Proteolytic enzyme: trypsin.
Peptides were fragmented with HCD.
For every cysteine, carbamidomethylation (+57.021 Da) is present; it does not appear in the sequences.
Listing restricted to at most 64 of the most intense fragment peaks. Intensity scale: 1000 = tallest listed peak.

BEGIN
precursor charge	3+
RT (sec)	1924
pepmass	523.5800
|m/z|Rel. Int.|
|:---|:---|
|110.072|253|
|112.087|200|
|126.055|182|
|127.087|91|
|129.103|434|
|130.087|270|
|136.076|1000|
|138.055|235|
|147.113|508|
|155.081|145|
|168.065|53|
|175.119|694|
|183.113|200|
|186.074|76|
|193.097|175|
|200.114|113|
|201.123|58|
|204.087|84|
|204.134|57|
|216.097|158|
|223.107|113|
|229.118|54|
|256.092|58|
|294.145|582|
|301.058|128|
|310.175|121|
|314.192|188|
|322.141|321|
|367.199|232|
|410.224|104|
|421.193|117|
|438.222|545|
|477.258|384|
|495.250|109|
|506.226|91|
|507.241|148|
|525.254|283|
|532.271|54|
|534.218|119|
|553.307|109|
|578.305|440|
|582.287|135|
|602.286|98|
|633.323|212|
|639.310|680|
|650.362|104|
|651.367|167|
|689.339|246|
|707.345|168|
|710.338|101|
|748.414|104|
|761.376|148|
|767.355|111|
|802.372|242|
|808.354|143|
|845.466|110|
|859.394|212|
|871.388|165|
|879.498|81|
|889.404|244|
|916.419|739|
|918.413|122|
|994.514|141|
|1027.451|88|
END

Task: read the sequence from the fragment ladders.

With a charge of 3+, the precursor at m/z 523.5800 amounts to 1567.718 Da as a neutral molecule.

y ladder (C-terminus first), start = water + proton (19.018):
y1 147.113: +128.095 = K
y2 310.175: +163.062 = Y
y3 367.199: +57.024 = G
y4 495.250: +128.051 = Q
y5 582.287: +87.037 = S
y6 639.310: +57.023 = G
y7 802.372: +163.062 = Y
y8 859.394: +57.022 = G
y9 916.419: +57.025 = G
Going from the last y ion to the whole peptide (MH+): 652.31 = a gap (residues unknown)

From the N-terminus, the b series, with one proton (1.007) as its origin:
b(n) 200.114: +199.107 = a mass that would fit A + Q
b(n) 438.222: +238.108 = a mass that would fit H + T
b(n) 525.254: +87.032 = S
b(n) 710.338: +185.084 = a mass that would fit A + N, or G + Q
b(n) 767.355: +57.017 = G

From b 525.254, y 916.419 and the neutral mass: 128.06 = Q

These steps get as far as {199.107}{238.108}SQGGYGSQGYK, leaving the gaps open.

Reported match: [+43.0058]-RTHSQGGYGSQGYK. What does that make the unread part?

The gap of 199.107 is [+43.0058]-R, calculated 199.107.
The gap of 238.108 is TH, calculated 238.107.
Calculated mass 1567.713 Da; observed 1567.718 Da.

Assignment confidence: 99%
Annotation:
- y1+ +K, 147.113
- y2+ +Y, 310.175
- y3+ +G, 367.199
- y4+ +Q, 495.250
- y5+ +S, 582.287
- y6+ +G, 639.310
- y7+ +Y, 802.372
- y8+ +G, 859.394
- y9+ +G, 916.419
- b1+ +[+43.0058]-R, 200.114
- b3+ +TH, 438.222
- b4+ +S, 525.254
- b6+ +QG, 710.338
- b7+ +G, 767.355
- y1-H2O+, 129.103
- y1-NH3+, 130.087
- y10-NH3+, 1027.451
- b3-NH3+, 421.193
- b4-H2O+, 507.241
- a3+, 410.224
- internal SQ, 216.097
- immonium H, 110.072
- immonium R-NH3, 112.087
- immonium Y, 136.076